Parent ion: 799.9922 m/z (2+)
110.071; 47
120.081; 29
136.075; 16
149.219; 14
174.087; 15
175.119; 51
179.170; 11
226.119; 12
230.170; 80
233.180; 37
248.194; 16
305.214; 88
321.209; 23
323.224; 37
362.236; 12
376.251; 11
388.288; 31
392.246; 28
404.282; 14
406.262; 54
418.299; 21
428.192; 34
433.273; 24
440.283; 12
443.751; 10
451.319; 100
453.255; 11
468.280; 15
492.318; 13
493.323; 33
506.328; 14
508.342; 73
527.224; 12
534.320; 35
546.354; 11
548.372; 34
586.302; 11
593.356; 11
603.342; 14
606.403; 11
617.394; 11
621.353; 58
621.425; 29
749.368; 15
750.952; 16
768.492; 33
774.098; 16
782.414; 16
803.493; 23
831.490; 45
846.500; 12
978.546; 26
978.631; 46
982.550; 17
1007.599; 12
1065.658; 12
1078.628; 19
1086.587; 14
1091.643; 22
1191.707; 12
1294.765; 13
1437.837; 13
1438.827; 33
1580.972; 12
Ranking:
1. [+304.2071]-TQSPIFLGK[+304.2071], probability 99%
Chemical formula: C62[13C]14H125N13[15N]4O19
Mass error: +0.6 ppm
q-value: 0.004
Protein: Alpha-1-antitrypsin 1-1 (Serpina1a, P07758)
Residues: 398-406
Residues whose order the peaks leave open: P4-I5
Annotated peaks:
ion	m/z
F immonium	120.081
tag ion	305.214
b1	406.262
y1	451.319
a2	506.328
y2	508.342
b2	534.320
a3	593.356
b3-H2O	603.342
b3	621.353
y3	621.425
y4	768.492
a5	803.493
b5	831.490
y6	978.631
y7	1065.658
b7	1091.643

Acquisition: The sample derives from Mus musculus. Sample conditions: strain: C57BL/6J; genotype: wild type; mixed in run: ages 6, 15, 24 and 30 months. Protease for the digest: trypsin. Spectra from Orbitrap Fusion Lumos.